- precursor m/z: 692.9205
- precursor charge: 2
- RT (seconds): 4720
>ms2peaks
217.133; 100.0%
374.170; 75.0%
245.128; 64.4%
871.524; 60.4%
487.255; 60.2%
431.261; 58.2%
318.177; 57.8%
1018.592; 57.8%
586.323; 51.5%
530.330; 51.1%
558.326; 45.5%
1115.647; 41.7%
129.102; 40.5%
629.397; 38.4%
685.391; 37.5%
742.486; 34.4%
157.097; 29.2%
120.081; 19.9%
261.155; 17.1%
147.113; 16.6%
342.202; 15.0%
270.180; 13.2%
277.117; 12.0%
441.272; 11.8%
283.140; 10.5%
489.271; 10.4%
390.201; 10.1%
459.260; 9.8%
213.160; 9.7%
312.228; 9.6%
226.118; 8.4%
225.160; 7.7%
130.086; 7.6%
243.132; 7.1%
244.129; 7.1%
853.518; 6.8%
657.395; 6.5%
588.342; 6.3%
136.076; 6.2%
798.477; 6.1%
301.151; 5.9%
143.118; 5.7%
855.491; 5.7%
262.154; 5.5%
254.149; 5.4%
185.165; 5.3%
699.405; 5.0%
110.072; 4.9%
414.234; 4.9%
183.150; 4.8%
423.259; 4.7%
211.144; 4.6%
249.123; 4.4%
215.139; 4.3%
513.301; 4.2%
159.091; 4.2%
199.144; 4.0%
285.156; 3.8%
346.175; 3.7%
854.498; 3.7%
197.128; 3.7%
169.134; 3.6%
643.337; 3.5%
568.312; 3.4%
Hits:
1. VGLPFELVVIGNK - 0.90
Mods: none | Cleavages seen: 11 of 12 | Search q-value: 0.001 | Precursor neutral mass: 1383.826 Da | Residues whose order the peaks leave open: V1-G2
Matched peaks: y1 (147.113), y2 (261.155), y3 (318.177), y4 (431.261), y5 (530.330), y6 (629.397), y7 (742.486), y8 (871.524), y9 (1018.592), y10 (1115.647), y10^2 (558.326), b2 (157.097), b3 (270.180), b8 (855.491), y1-NH3 (130.086), y2-NH3 (244.129), y3-NH3 (301.151), y4-NH3 (414.234), y5-NH3 (513.301), y8-H2O (853.518), y8-NH3 (854.498), a2 (129.102), internal-LP-CO (183.150), internal-LV-CO (185.165), internal-VV (199.144), internal-LP (211.144), internal-LV (213.160), internal-EL-CO (215.139), internal-PF-CO (217.133), internal-EL (243.132), internal-PF (245.128), internal-FE-CO (249.123), internal-FE (277.117), internal-IGN (285.156), internal-LVV (312.228), internal-ELV (342.202), internal-PFE (374.170), internal-FEL (390.201), internal-ELVV (441.272), internal-LPFE (487.255), internal-FELV (489.271), internal-PFELV (586.323), internal-PFELVV (685.391), imm. F (120.081)

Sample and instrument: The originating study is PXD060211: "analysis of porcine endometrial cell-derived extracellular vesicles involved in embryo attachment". Organism of origin: Sus scrofa domesticus. Conditions of this sample: strain: primary endometrial cells; material: extracellular vesicles from cell culture medium; medium: DMEM without fetal bovine serum. The protein sample was treated with trypsin for digestion. Data were collected on Q Exactive.